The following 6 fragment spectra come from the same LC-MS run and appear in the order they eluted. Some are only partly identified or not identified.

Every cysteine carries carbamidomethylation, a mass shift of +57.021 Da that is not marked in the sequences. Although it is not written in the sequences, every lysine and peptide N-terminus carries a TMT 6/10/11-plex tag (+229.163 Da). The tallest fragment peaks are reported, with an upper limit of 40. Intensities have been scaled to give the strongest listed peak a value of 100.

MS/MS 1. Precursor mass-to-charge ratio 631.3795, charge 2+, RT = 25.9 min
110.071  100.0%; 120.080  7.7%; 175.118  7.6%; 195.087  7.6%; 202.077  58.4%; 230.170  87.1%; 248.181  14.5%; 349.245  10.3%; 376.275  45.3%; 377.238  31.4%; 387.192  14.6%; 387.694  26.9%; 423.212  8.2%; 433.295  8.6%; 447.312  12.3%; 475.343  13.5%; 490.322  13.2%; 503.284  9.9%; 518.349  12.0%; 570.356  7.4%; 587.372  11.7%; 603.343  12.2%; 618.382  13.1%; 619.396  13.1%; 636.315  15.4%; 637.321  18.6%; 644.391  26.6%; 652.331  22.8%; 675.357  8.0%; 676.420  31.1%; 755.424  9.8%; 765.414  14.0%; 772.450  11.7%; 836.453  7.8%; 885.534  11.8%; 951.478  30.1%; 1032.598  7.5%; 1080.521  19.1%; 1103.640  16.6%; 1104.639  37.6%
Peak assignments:
376.275: y1 +K
433.295: y2 +G
570.356: y3 +H
110.071: imm H
120.080: imm F
230.170: tag ion
Leading candidate: MFAIHGK (confidence 30%)
Precursor neutral mass: 1260.744 Da

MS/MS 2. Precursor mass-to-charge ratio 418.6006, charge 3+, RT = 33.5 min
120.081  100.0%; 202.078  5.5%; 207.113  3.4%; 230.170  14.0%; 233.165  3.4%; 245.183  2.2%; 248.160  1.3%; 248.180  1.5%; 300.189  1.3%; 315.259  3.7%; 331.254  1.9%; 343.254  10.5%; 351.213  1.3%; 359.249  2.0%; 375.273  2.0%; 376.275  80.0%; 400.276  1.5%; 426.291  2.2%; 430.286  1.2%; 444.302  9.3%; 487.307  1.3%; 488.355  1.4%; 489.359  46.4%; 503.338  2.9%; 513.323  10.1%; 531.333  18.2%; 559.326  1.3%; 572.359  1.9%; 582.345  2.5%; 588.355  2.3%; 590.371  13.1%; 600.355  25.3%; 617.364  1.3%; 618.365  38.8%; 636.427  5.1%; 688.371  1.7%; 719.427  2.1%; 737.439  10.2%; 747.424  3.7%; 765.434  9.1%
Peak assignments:
376.275: y1 +K
489.359: y2 +L
245.183: y2(2+)
636.427: y3 +F
343.254: b1 +L
444.302: b2 +T
531.333: b3 +S
618.365: b4 +S
765.434: b5 +F
359.249: y1-17
426.291: b2-18
513.323: b3-18
600.355: b4-18
747.424: b5-18
315.259: a1
503.338: a3
590.371: a4
737.439: a5
120.081: imm F
230.170: tag ion
Leading candidate: LTSSFLK (confidence 95%)
Intensity explained: 91%
Precursor neutral mass: 1252.780 Da
Order taken from the database: none

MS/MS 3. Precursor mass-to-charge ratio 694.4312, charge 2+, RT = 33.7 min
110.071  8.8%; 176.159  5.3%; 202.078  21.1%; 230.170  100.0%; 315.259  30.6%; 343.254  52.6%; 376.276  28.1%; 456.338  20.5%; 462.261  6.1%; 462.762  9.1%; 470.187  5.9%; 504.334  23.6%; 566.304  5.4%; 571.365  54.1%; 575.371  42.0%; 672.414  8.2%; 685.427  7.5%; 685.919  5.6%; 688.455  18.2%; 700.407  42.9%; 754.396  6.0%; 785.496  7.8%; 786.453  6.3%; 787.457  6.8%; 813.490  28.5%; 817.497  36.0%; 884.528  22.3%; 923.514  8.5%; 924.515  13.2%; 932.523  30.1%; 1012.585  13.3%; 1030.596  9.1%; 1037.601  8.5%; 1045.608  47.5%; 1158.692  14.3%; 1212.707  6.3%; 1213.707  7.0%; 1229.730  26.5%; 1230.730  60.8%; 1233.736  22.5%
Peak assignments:
376.276: y1 +K
504.334: y2 +Q
575.371: y3 +A
688.455: y4 +I
817.497: y5 +E
932.523: y6 +D
1045.608: y7 +I
343.254: b1 +I
456.338: b2 +I
571.365: b3 +D
700.407: b4 +E
813.490: b5 +I
884.528: b6 +A
1012.585: b7 +Q
315.259: a1
672.414: a4
785.496: a5
685.427: p-18(2+)
685.919: p-17(2+)
230.170: tag ion
Leading candidate: IIDEIAQK (confidence 98%)
Intensity explained: 71%
Precursor neutral mass: 1386.848 Da
Order taken from the database: none

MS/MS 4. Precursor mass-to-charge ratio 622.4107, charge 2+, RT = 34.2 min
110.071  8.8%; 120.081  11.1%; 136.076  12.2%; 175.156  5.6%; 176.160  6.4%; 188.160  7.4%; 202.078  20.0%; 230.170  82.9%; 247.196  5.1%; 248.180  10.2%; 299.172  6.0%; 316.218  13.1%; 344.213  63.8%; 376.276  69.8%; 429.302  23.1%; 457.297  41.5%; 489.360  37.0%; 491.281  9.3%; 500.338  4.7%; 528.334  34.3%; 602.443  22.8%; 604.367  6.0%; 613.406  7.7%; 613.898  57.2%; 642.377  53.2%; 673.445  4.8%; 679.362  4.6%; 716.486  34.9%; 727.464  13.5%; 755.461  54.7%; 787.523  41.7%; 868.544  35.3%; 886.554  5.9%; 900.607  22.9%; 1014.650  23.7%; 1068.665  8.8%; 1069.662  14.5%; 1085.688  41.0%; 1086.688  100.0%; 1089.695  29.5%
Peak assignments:
376.276: y1 +K
489.360: y2 +I
602.443: y3 +L
716.486: y4 +N
787.523: y5 +A
900.607: y6 +L
344.213: b1 +N
457.297: b2 +L
528.334: b3 +A
642.377: b4 +N
755.461: b5 +L
868.544: b6 +I
316.218: a1
429.302: a2
500.338: a3
727.464: a5
613.406: p-18(2+)
613.898: p-17(2+)
299.172: internal LAN
230.170: tag ion
Leading candidate: NLANLIK (confidence 95%)
Intensity explained: 68%
Precursor neutral mass: 1242.807 Da
Order taken from the database: none

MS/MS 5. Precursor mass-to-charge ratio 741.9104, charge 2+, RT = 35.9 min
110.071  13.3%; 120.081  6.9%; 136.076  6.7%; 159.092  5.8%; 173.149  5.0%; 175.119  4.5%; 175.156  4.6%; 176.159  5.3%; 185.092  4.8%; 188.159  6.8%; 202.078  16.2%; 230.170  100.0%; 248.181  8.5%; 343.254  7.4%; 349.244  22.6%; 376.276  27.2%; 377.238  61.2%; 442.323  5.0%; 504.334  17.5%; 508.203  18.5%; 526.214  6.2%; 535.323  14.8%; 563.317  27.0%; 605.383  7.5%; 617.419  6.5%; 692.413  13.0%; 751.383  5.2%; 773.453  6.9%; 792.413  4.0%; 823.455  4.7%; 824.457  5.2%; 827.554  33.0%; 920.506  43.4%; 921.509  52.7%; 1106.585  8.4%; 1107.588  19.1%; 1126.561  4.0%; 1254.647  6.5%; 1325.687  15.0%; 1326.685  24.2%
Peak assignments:
376.276: y1 +K
504.334: y2 +Q
605.383: y3 +T
692.413: y4 +S
823.455: y5 +M
920.506: y6 +P
1106.585: y7 +W
377.238: b1 +F
563.317: b2 +W
349.244: a1
535.323: a2
120.081: imm F
159.092: imm W
230.170: tag ion
Leading candidate: FWPMSTQK (confidence 99%)
Intensity explained: 55%
Precursor neutral mass: 1481.806 Da
Order taken from the database: none

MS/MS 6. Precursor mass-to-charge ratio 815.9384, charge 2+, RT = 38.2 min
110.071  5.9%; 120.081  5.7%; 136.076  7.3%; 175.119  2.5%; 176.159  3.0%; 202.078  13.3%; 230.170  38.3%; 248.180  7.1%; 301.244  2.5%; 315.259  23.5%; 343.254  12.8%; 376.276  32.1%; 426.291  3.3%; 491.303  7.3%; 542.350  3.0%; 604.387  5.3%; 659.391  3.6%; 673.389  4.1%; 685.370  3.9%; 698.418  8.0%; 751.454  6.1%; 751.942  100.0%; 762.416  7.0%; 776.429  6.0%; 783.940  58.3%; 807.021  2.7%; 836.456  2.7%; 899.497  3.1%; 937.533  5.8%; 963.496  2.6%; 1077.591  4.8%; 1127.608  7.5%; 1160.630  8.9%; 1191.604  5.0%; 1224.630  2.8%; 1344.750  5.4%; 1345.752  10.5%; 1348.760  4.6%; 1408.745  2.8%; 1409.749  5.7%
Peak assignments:
376.276: y1 +K
491.303: y2 +D
604.387: y3 +I
751.454: y4 +F
937.533: y5 +W
343.254: b1 +I
1077.591: y7-64
1224.630: y8-64
426.291: b2-64
963.496: b6-64
1191.604: b8-64
315.259: a1
783.940: p-64(2+)
120.081: imm F
230.170: tag ion
Leading candidate: IM[+15.9949]GM[+15.9949]WFIDK (confidence 85%)
Intensity explained: 48%
Precursor neutral mass: 1629.862 Da
Order taken from the database: M2-M4

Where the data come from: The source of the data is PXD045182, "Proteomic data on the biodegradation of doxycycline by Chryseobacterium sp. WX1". Derived from Chryseobacterium sp. P567. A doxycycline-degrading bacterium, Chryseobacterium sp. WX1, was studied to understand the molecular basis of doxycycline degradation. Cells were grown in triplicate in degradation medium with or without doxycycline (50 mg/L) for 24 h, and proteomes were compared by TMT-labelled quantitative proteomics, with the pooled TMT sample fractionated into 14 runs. The protease here was trypsin. Instrument = Orbitrap Exploris 480; fragmentation = HCD.